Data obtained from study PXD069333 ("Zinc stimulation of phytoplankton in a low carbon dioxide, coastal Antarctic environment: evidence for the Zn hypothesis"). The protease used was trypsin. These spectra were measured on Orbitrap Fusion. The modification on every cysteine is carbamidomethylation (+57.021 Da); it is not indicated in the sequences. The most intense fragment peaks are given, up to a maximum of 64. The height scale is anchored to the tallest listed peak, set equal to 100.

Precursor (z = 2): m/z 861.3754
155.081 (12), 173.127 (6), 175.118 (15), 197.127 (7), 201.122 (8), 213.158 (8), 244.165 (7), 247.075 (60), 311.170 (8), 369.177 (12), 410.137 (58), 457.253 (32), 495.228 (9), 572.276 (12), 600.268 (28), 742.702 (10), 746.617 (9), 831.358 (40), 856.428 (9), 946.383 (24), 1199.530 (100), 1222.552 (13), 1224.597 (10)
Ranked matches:
* MDYIPGVDGSDDGQPR, secure
PTMs: none
Monoisotopic mass: 1720.7363 Da
Error: -0.0 ppm
Intensity explained: 79%
Cleavages seen: 8 of 15
Measured neutral mass: 1720.736 Da
Residues whose order the peaks leave open: M1-D2, P5-V7, G9-D11, G13-P15
Fragment matches: 175.118 y1, 457.253 y4, 572.276 y5, 831.358 y8, 946.383 y9, 1199.530 y12, 600.268 y12(2+), 247.075 b2, 410.137 b3, 155.081 int(PG), 369.177 int(PGVD)